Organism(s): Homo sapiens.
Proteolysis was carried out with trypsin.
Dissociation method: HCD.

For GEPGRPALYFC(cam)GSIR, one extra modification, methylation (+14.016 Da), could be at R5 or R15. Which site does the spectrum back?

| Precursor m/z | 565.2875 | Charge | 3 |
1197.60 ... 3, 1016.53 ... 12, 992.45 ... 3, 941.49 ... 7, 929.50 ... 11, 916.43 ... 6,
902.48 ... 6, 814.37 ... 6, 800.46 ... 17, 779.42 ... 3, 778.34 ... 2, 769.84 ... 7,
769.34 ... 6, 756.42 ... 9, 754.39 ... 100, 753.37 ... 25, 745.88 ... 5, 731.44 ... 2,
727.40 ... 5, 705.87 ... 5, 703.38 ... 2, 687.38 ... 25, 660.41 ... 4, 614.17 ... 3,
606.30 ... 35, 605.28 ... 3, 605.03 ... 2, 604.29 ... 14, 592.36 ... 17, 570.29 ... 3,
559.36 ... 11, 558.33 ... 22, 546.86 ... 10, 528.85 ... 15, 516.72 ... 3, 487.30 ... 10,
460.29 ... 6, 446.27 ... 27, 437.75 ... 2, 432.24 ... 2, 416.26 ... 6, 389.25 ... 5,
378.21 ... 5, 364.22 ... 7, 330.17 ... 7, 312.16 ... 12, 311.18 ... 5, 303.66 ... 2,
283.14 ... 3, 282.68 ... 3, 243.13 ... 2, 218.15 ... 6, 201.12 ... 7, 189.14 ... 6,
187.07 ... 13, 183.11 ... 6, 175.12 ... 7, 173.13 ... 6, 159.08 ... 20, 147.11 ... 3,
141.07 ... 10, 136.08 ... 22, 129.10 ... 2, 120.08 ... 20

The site is R15: GEPGRPALYFC(cam)GSIR(me). The ion evidence from y4 at 446.27, y5 at 606.30 and y6 at 753.37 matches a modified R15 and not a modification on R5.

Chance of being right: 99%
Ions assigned: 120.08 -> immonium F | 136.08 -> immonium Y | 159.08 -> a2 | 187.07 -> b2 | 189.14 -> y1 | 303.66 -> y5 2+ | 311.18 -> internal-PGR | 389.25 -> y3 | 446.27 -> y4 | 592.36 -> internal-PGRPAL | 606.30 -> y5 | 705.87 -> y12 2+ | 745.88 -> y13-NH3 2+ | 753.37 -> y6 | 754.39 -> y13 2+ | 916.43 -> y7 | 941.49 -> b9 | 1197.60 -> y10
Probable second peptide in the scan: LSELEAALQR [z=2] - 175.12 -> y1 | 201.12 -> b2 | 330.17 -> b3 | 416.26 -> y3 | 487.30 -> y4 | 558.33 -> y5 | 687.38 -> y6 | 800.46 -> y7 | 929.50 -> y8 | 1016.53 -> y9